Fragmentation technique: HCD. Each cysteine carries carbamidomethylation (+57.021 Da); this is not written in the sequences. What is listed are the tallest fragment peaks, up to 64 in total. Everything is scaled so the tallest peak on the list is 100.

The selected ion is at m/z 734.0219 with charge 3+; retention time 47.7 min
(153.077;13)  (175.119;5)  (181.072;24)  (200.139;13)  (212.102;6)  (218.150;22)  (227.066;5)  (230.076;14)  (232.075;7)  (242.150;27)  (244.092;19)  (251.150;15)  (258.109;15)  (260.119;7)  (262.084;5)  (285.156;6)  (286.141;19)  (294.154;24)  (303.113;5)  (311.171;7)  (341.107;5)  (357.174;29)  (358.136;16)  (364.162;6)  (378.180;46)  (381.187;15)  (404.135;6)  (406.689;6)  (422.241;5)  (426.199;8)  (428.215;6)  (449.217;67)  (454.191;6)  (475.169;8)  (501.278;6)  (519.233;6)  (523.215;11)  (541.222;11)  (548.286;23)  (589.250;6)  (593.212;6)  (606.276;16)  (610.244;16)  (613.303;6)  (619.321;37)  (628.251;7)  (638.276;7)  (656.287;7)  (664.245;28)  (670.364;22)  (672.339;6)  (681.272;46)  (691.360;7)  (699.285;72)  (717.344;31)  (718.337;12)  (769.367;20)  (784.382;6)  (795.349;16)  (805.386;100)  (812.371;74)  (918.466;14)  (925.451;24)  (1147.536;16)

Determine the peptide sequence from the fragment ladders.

The neutral mass calculated from the precursor m/z 734.0219 and charge 3+ is 2199.044 Da.

y-ion ladder, read starting at the C-terminus, from H2O plus a proton (19.018):
y2 218.150: +199.132 = a gap that may be A + K (this step gives no order)
y3 378.180: +160.030 = C(+57.02)
y4 449.217: +71.037 = A
y5 548.286: +99.069 = V
y6 619.321: +71.035 = A
y ion 805.386: +186.065 = a gap that may be W, or A + D, or E + G (this step gives no order)
y ion 918.466: +113.080 = L/I
y ion 1147.536: +229.070 = a gap that may be D + N (this step gives no order)
Difference between MH+ and the last y ion: 1052.52 = a gap, left open

The b series goes from the N-terminus, and its starting value is a proton (1.007):
b1 181.072: +180.065 = H with the terminal +43.01
b2 294.154: +113.082 = L/I
b3 381.187: +87.033 = S
b4 541.222: +160.035 = C(+57.02)
b5 628.251: +87.029 = S
b6 699.285: +71.034 = A
b7 812.371: +113.086 = L/I
b8 925.451: +113.080 = L/I

Given the precursor mass, the b ion at 925.451 and the y ion at 1147.536 break bonds that are 128.07 apart: Q

These singly charged ions give only part of the sequence: (carb)-HLSCSALLQ(229.070 Da)L(186.065 Da)AVAC(199.132 Da). Each L may be isoleucine.

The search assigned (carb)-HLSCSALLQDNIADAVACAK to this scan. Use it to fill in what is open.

DN accounts for the 229.070 gap (calc. 229.070).
AD accounts for the 186.065 gap (calc. 186.064).
AK accounts for the 199.132 gap (calc. 199.132).
The peptide's calculated mass is 2199.041 Da.

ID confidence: very strong
Annotated peaks:
  218.150 y2
  378.180 y3
  449.217 y4
  548.286 y5
  619.321 y6
  805.386 y8
  918.466 y9
  1147.536 y11
  181.072 b1
  294.154 b2
  381.187 b3
  541.222 b4
  628.251 b5
  699.285 b6
  812.371 b7
  406.689 b7++
  925.451 b8
  200.139 y2-H2O
  523.215 b4-H2O
  610.244 b5-H2O
  681.272 b6-H2O
  153.077 a1
  230.076 internal-DN
  232.075 internal-AC
  242.150 internal-LQ
  244.092 internal-QD
  258.109 internal-ADA
  286.141 internal-DAV
  303.113 internal-ACA
  357.174 internal-LQD
  358.136 internal-QDN